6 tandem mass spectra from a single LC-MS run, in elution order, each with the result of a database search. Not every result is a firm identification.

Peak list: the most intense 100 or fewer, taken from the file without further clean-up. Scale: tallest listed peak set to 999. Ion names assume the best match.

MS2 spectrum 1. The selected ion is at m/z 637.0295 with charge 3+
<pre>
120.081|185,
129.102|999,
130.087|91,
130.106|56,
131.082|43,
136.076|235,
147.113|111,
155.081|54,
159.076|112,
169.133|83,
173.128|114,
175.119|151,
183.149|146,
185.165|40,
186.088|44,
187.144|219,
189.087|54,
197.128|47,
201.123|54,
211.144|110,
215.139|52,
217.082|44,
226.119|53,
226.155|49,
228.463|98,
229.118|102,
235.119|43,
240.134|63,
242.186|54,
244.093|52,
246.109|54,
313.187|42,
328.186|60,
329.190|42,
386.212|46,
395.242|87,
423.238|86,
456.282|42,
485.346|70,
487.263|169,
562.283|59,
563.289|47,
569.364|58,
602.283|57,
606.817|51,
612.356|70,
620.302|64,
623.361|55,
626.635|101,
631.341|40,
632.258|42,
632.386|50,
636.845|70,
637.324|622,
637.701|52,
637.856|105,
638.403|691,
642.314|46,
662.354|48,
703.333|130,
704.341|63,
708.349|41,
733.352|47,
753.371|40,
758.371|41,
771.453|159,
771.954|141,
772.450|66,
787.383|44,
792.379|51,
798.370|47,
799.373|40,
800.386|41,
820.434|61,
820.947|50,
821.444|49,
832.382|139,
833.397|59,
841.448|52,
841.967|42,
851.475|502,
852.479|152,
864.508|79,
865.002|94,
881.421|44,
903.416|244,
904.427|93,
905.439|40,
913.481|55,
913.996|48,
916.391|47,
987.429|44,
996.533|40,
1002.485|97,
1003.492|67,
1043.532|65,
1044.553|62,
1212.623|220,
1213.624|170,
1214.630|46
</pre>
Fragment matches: y1 +R (175.119) | y3 +PN (386.212) | y4 +T (487.263) | y5 +D (602.283) | y6 +T (703.333) | y7 +E (832.382) | y8 +A (903.416) | y9 +V (1002.485) | y11 +PL (1212.623) | y11²⁺ (606.817) | y15²⁺ (841.448) | b4 (456.282) | b5 +I (569.364) | y12-NH3²⁺ (662.354) | b2-NH3 (211.144) | y6+i (704.341) | y8+i (904.427) | y9+i (1003.492) | y11+i (1213.624) | y11+2i (1214.630)
Peptide candidates:
1) KVEVIKPLVAETDTPNR - confident, 99%
Chemical formula: C84H145N23O27 | Matched intensity: 20% | Backbone bonds with an ion: 12 of 16 | Organism: Homo sapiens | Observed mass: 1908.067 Da | Residues the ladder does not order: K1-V2, E3-V4, P7-L8, P15-N16

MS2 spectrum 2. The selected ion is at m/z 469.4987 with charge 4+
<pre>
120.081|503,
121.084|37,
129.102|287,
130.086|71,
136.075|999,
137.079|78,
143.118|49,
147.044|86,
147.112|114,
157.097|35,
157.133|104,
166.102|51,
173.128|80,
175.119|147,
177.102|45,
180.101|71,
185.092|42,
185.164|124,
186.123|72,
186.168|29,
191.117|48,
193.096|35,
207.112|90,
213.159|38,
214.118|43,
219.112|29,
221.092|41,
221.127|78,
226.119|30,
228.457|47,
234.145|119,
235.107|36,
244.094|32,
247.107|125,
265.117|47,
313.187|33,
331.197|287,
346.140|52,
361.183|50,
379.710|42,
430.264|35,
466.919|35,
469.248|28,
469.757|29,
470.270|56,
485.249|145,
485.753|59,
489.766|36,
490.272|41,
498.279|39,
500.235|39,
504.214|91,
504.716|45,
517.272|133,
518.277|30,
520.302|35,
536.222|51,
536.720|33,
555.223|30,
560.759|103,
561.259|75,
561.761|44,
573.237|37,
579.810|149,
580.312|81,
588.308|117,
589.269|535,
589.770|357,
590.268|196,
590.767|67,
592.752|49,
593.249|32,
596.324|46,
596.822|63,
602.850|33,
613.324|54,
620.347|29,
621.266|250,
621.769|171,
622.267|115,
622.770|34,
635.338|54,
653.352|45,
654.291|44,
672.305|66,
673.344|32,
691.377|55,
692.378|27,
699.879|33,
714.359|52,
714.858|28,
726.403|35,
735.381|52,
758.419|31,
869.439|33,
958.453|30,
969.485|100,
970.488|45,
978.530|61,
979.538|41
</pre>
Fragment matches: y1 +K (147.112) | y2 +S (234.145) | y3 +P (331.197) | y3²⁺ (166.102) | y4 +V (430.264) | y6 +QD (673.344) | y12²⁺ (699.879) | y12³⁺ (466.919) | y1-H2O (129.102) | y1-NH3 (130.086) | y3-H2O (313.187) | y3-H2O²⁺ (157.097) | b3-H2O (346.140) | b8-H2O (958.453) | b12-H2O²⁺ (714.359) | a2 (265.117) | PQHH internal (500.235) | PQHHLI internal (726.403) | Imm-Y (136.075) | Imm-Y+i (137.079) | b12-H2O²⁺+i (714.858)
Peptide candidates:
1) EYALPQHHLIQDVPSK - fairly confident, 90%
Chemical formula: C85H131N23O25 | Matched intensity: 28% | Backbone bonds with an ion: 6 of 15 | Organism: Homo sapiens | Observed mass: 1873.966 Da | Residues the ladder does not order: E1-L4, P5-I10, Q11-D12

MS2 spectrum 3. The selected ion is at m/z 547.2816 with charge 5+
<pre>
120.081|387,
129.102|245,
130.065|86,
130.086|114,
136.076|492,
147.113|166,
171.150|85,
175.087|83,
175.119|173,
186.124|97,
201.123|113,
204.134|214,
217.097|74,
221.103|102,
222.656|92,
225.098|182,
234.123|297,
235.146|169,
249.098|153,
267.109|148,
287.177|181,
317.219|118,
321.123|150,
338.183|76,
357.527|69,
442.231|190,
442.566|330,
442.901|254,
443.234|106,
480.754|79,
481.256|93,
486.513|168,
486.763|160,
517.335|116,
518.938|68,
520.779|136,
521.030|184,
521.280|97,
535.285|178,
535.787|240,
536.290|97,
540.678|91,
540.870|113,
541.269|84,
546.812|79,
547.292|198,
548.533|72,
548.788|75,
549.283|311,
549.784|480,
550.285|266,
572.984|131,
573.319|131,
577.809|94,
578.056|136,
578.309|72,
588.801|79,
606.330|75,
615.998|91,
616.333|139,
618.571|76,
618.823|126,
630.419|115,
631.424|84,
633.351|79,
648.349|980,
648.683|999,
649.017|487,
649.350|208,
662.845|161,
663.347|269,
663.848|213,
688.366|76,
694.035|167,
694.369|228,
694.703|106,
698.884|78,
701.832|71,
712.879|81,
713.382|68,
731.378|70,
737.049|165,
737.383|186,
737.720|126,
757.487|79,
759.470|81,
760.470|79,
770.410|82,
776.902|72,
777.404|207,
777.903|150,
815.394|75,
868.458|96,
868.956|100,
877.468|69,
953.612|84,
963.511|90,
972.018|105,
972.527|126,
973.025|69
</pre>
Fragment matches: y1 +R (175.119) | y3²⁺ +LR (222.656) | y4²⁺ +E (287.177) | y5 +D (688.366) | y9²⁺ (588.801) | y14³⁺ (572.984) | y15³⁺ +E (615.998) | y16²⁺ +P (972.018) | y16³⁺ (648.349) | y17³⁺ +H (694.035) | y18³⁺ +E (737.049) | y6-NH3 (770.410) | y16-NH3²⁺ (963.511) | a2 (234.123) | Imm-F (120.081) | Imm-Y (136.076) | y14³⁺+i (573.319) | y15³⁺+i (616.333) | y16³⁺+i (648.683) | y16³⁺+2i (649.017) | y16³⁺+3i (649.350) | y17³⁺+i (694.369) | y17³⁺+2i (694.703) | y18³⁺+i (737.383) | y18³⁺+2i (737.720) | y16²⁺+i (972.527) | y16²⁺+2i (973.025)
Peptide candidates:
1) NFYVEHPEVARLTPYEVDELRR - confident, 99%
Chemical formula: C123H186N34O37 | Matched intensity: 40% | Backbone bonds with an ion: 10 of 21 | Organism: Homo sapiens | Observed mass: 2731.372 Da | Residues the ladder does not order: N1-V4, V9-T13, P14-V17, L20-R21

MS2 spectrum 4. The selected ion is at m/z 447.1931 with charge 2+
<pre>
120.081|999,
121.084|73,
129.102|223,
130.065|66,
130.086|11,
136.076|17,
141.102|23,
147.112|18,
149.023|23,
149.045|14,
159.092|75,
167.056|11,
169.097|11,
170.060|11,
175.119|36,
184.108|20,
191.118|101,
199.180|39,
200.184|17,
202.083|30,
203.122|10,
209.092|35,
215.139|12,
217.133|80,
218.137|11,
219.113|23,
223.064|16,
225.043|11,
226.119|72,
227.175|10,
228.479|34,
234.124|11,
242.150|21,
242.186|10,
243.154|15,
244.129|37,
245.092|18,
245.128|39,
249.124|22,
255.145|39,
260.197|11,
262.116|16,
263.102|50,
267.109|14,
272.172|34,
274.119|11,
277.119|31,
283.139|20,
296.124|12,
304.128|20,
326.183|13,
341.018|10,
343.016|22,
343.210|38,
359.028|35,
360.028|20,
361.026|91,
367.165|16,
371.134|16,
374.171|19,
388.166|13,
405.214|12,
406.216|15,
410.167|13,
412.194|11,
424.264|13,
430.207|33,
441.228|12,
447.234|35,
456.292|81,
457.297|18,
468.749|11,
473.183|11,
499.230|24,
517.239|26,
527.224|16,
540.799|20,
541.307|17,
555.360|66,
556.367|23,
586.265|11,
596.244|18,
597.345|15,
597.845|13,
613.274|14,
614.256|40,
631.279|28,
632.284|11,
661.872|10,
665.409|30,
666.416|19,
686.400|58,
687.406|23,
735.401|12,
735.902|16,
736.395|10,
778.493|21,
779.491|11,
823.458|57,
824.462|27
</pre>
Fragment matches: y1 +R (175.119) | b2 +QP (226.119) | y2-NH3 (245.128) | y5-CH4SO (517.239) | b2-NH3 (209.092) | b3-NH3 (296.124) | b4-H2O (410.167)
Peptide candidates:
1) QPSDM[Oxidation]GSR - leaning, 80%
2) anything else - doubtful, 20%
Observed mass: 892.372 Da
Likely interfering peptide: FAPFEIKEHMVLAPR (4+, m/z 446.99): b2 (219.113) | y2 (272.172) | y3 (343.210) | y4 (456.292) | y5 (555.360) | y6 (686.400) | y7 (823.458)

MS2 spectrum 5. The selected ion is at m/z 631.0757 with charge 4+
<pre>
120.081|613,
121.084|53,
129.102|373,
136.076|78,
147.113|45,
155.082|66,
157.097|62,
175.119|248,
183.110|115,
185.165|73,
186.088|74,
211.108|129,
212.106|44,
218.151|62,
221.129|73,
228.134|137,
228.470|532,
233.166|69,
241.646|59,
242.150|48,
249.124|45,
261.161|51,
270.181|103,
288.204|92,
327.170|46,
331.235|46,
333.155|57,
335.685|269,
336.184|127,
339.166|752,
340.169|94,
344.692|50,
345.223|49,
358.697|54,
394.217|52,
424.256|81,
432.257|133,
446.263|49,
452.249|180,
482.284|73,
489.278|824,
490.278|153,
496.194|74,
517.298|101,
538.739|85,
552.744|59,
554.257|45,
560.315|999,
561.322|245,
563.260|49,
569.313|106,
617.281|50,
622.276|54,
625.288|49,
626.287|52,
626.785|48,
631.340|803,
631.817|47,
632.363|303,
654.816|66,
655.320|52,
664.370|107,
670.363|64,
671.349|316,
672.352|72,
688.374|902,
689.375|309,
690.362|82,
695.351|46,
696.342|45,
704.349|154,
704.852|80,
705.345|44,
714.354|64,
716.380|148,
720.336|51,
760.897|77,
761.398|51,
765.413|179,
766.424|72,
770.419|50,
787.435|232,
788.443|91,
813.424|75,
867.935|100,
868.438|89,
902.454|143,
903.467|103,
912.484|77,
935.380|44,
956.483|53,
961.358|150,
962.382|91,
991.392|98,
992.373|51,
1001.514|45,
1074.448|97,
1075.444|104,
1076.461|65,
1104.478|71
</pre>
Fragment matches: y1 +R (175.119) | y3 +VA (345.223) | y4 +H (482.284) | y4²⁺ (241.646) | y5 +S (569.313) | y6 +F (716.380) | y6²⁺ (358.697) | y7 +A (787.435) | y7²⁺ (394.217) | y8 +D (902.454) | y9 +V (1001.514) | b11²⁺ (654.816) | b12²⁺ +V (704.349) | b13²⁺ +L (760.897) | b15²⁺ +VD (867.935) | b12-H2O²⁺ (695.351) | Imm-F (120.081) | Imm-F+i (121.084) | b11²⁺+i (655.320) | b12²⁺+i (704.852) | b13²⁺+i (761.398) | y7+i (788.443) | b15²⁺+i (868.438)
Peptide candidates:
1) KGPEFTREFESVLVDAFSHVAR - fairly confident, 90%
Chemical formula: C114H173N31O34 | Matched intensity: 19% | Backbone bonds with an ion: 10 of 21 | Organism: Homo sapiens | Observed mass: 2520.274 Da | Residues the ladder does not order: K1-S11, V20-A21

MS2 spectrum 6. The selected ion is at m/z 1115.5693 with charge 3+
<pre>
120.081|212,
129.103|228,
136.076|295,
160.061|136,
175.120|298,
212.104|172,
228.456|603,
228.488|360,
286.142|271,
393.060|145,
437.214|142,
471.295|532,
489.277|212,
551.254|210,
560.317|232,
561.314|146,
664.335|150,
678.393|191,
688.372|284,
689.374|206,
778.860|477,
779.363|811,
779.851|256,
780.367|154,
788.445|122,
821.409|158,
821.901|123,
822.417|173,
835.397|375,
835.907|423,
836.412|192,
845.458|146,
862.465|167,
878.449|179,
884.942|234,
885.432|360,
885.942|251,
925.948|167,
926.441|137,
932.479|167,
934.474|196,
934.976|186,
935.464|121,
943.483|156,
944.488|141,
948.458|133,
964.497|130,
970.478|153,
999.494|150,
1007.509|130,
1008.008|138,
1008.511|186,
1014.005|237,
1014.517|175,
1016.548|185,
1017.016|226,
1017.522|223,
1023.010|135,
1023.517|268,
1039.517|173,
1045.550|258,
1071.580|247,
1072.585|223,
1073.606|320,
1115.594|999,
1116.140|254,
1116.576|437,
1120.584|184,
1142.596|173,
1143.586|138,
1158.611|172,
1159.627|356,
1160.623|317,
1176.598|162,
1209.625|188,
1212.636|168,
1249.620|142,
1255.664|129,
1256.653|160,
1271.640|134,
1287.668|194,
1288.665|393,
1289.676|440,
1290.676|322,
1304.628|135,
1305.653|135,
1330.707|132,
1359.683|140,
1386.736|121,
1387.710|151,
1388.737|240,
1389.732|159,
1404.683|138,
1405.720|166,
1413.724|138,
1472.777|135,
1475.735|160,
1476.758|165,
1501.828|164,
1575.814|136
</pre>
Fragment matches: y4 (471.295) | y9 (1071.580) | y10 +A (1142.596) | y11 +L (1255.664) | b7 (678.393) | b9 +PS (862.465) | b12 +PAE (1159.627) | b14 +AE (1359.683) | b15 +L (1472.777) | y1-H2O (129.103) | b13-H2O (1212.636) | b23-H2O²⁺ (1249.620) | Imm-Y (136.076) | y9+i (1072.585) | b12+i (1160.623)
Peptide candidates:
1) HLGLGSLPSPAEAELYQYYLAQNMNLPNLK - fairly confident, 90%
Chemical formula: C152H234N38O45S | Matched intensity: 15% | Backbone bonds with an ion: 9 of 29 | Organism: Homo sapiens | Observed mass: 3343.686 Da | Residues the ladder does not order: H1-L7, P8-S9, P10-E12, A13-E14, Y16-Y19, Q22-L26, P27-K30

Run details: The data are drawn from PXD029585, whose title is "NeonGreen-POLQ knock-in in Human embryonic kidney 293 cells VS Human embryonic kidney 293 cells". The specimen is from Homo sapiens. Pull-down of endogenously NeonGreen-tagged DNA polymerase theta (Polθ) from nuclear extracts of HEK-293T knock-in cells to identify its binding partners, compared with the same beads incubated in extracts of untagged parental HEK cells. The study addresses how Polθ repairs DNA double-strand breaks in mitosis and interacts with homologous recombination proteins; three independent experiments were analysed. Sample conditions: strain: HEK-293T; material: nuclear extract; extract: mNeonGreen-Trap immunoprecipitation. Proteolytic enzyme: trypsin. Note that the data were acquired on Orbitrap Exploris 480 with HCD fragmentation.